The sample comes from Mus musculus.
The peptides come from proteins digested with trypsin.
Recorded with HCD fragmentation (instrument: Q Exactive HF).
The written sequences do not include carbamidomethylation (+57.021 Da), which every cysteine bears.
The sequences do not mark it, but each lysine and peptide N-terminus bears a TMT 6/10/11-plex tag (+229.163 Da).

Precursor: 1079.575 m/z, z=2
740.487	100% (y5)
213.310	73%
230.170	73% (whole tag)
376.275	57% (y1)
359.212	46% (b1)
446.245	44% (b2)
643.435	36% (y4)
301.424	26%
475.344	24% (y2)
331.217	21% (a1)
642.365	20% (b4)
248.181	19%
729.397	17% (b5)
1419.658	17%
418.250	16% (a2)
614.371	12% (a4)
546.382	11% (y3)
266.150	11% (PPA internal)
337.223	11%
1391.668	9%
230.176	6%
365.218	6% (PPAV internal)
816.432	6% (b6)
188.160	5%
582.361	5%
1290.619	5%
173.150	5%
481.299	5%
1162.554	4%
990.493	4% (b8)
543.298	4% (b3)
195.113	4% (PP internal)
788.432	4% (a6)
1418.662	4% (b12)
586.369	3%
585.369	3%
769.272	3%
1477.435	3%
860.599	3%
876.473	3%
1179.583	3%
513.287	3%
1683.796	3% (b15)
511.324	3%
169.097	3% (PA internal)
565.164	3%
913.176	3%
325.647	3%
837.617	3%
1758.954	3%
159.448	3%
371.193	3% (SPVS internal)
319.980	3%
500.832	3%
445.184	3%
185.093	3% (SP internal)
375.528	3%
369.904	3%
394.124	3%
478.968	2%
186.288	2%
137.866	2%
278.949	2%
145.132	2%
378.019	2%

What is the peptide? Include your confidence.
ESPVSSSSGNQEPPAVK
Reliability: near certain

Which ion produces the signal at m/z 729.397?
m/z: 729.397 | Ion: b5 | Description: the first 5 residues (ESPVS), charge 1+